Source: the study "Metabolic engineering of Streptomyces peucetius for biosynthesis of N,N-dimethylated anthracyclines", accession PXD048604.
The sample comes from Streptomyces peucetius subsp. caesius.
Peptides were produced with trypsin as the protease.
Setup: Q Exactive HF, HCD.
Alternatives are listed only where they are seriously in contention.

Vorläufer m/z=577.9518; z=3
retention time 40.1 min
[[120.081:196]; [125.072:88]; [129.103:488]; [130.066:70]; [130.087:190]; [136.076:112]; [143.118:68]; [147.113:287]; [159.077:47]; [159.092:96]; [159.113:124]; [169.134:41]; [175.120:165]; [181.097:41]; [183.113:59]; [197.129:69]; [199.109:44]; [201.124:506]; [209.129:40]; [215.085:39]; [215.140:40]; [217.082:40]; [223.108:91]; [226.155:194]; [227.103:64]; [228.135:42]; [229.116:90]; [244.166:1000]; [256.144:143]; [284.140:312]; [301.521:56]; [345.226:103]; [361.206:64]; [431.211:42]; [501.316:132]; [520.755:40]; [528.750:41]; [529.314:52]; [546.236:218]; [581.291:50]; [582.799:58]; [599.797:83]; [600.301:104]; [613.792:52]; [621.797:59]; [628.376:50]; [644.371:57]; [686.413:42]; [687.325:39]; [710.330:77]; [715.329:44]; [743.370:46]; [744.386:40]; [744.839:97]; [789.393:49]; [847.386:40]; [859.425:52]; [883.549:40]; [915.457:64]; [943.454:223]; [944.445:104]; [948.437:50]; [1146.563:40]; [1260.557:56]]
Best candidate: DLDDRKAEPWFDPK
Probability: 99%
Also possible: none
PTMs: none; Mass error: +4.1 ppm; Explained intensity: 63%; Bond coverage: 8 of 13; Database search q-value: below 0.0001; Protein's organism: Streptomyces peucetius; Stretches of unproven order: D1-L2, D3-K6, A7-E8
Peak labels:
[[120.081:196] [immonium F]; [125.072:88] [none]; [129.103:488] [y1-H2O]; [130.066:70] [none]; [130.087:190] [y1-NH3]; [136.076:112] [none]; [143.118:68] [none]; [147.113:287] [y1]; [159.077:47] [none]; [159.092:96] [immonium W]; [159.113:124] [none]; [169.134:41] [none]; [175.120:165] [none]; [181.097:41] [none]; [183.113:59] [none]; [197.129:69] [none]; [199.109:44] [internal EP-CO]; [201.124:506] [a2]; [209.129:40] [none]; [215.085:39] [none]; [215.140:40] [none]; [217.082:40] [none]; [223.108:91] [none]; [226.155:194] [y2-H2O]; [227.103:64] [internal EP]; [228.135:42] [none]; [229.116:90] [b2]; [244.166:1000] [y2]; [256.144:143] [internal PW-CO]; [284.140:312] [internal PW]; [301.521:56] [none]; [345.226:103] [none]; [361.206:64] [none]; [431.211:42] [internal PWF]; [501.316:132] [none]; [520.755:40] [b9^2+]; [528.750:41] [none]; [529.314:52] [none]; [546.236:218] [internal PWFD]; [581.291:50] [none]; [582.799:58] [none]; [599.797:83] [none]; [600.301:104] [none]; [613.792:52] [b10^2+]; [621.797:59] [none]; [628.376:50] [none]; [644.371:57] [none]; [686.413:42] [none]; [687.325:39] [b11^2+]; [710.330:77] [none]; [715.329:44] [none]; [743.370:46] [b6]; [744.386:40] [none]; [744.839:97] [b12^2+]; [789.393:49] [y6]; [847.386:40] [none]; [859.425:52] [none]; [883.549:40] [none]; [915.457:64] [a8]; [943.454:223] [b8]; [944.445:104] [none]; [948.437:50] [none]; [1146.563:40] [none]; [1260.557:56] [none]]